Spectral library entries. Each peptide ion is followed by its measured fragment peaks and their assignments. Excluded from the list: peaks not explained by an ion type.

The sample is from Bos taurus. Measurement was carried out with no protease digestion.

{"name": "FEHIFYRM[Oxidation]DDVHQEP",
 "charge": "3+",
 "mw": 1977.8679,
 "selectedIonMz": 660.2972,
 "peak_list": [[101.0707, 6, "Q immonium"], [102.0548, 4, "E immonium"], [110.0711, 23, "H immonium"], [116.0704, 15, "y1"], [120.0805, 20, "F immonium"], [136.0754, 4, "Y immonium"], [223.1548, 3, "internal HI-CO"], [227.1019, 17, "y2-H2O"], [249.1223, 11, "a2"], [251.1495, 3, "internal HI"], [258.1076, 7, "internal QE"], [277.1173, 5, "b2"], [355.1607, 3, "y3-H2O"], [395.1648, 3, "internal HQE"], [414.1756, 21, "b3"], [494.2341, 4, "internal VHQE"], [527.2603, 5, "b4"], [674.3254, 3, "b5"], [851.8879, 4, "y13^2"], [1306.5776, 9, "b10-CH4SO"], [1370.5756, 31, "b10"], [1405.6526, 7, "b11-CH4SO"], [1441.6501, 7, "a11"], [1452.6229, 15, "y11"], [1469.6453, 27, "b11"], [1542.7096, 12, "b12-CH4SO"], [1565.6892, 13, "y12"], [1578.7107, 20, "a12"], [1606.7025, 48, "b12"], [1670.7657, 21, "b13-CH4SO"], [1702.7573, 19, "y13"], [1706.7704, 9, "a13"], [1734.7664, 40, "b13"], [1799.8107, 30, "b14-CH4SO"], [1835.8135, 14, "a14"], [1863.8004, 100, "b14"]]}
P(correct): 0.99